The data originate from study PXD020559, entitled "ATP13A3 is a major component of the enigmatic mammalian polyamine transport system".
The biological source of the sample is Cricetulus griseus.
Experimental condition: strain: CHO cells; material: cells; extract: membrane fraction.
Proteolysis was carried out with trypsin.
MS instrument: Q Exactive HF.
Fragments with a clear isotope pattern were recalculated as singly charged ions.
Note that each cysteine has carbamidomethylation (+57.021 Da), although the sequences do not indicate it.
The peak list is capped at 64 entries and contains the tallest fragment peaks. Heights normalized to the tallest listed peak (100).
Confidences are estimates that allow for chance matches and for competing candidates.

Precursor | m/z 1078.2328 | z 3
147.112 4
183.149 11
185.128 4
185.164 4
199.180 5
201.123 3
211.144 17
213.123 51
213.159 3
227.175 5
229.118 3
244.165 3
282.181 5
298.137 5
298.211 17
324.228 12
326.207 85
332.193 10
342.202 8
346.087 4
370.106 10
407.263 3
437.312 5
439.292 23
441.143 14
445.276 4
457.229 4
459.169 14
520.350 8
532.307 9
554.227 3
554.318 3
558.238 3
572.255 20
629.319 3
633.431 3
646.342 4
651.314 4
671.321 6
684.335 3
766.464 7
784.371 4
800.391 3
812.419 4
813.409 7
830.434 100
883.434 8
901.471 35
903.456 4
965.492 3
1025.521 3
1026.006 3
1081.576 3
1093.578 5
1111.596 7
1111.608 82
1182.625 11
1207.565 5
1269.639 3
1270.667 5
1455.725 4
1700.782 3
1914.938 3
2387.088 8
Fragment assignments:
147.11: y1
332.19: y3
445.28: y4
532.31: y5
830.43: y8
901.47: y9
1111.61: y11
213.12: b2
326.21: b3
439.29: b4
554.32: b5
784.37: b7
883.43: b8
1093.58: b10
629.32: y6-NH3
812.42: y8-H2O
813.41: y8-NH3
185.13: a2
298.21: a3
183.15: int. PL-CO
185.16: int. VI-CO
199.18: int. IL-CO
201.12: int. SL
211.14: int. PL
213.16: int. VI
227.18: int. IL
229.12: int. LD
282.18: int. APL
324.23: int. PLI
342.20: int. ILD
346.09: int. DDD
437.31: int. PLIL
457.23: int. ILDD
459.17: int. LDDD
Call: (+42.01)-AVILDDDVPLILTLDEGESAPLAPSNSLGQK
How sure: high, 99%
Modifications: acetylation on the N-terminus | Molecular formula: C142H234N34O51 | Error: +0.1 ppm | Explained intensity: 78%